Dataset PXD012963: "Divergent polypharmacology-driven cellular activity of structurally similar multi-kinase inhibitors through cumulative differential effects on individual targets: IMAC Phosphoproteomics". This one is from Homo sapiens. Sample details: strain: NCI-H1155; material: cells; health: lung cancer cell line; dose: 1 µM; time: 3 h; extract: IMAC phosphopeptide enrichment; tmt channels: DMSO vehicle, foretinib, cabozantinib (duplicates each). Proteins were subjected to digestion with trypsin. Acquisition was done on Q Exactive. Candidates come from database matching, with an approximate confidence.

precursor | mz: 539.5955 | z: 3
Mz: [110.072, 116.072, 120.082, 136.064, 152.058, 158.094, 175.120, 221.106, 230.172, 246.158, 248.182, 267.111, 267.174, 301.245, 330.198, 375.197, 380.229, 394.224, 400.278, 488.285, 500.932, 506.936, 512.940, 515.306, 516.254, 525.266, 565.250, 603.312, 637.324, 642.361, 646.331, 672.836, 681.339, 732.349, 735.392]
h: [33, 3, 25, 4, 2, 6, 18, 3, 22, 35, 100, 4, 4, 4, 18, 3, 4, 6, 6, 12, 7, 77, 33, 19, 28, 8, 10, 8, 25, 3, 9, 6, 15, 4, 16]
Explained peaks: y(1) = 175.120 | y(2) = 246.158 | y(3) = 375.197 | y(4) = 488.285 | y(5) = 603.312 | y(6) = 732.349 | b(2) 2+ = 267.174 | b(7) 2+ = 565.250 | y(1)-NH3 = 158.094 | b(4)-H3PO4 2+ = 330.198 | b(5)-H3PO4 2+ = 394.224 | b(9)-H3PO4 2+ = 637.324 | prec-H3PO4 3+ = 506.936 | immonium F = 120.082 | tag ion = 230.172
ID: [TMT6plex]-FRGS[Phospho]QEDLEAR
Assignment confidence: 99%
Modified residues: a TMT 6/10/11-plex tag on the N-terminus and phosphorylation on S4
Calculated mass: 1615.7558 Da
Error: +5.5 ppm
Intensity explained: 47%
Bond coverage: 7 of 10
Protein: Phosphatidylinositol polyphosphate 5-phosphatase type IV (INPP5E, Q9NRR6)
Taxon: Homo sapiens
Neutral mass: 1615.765 Da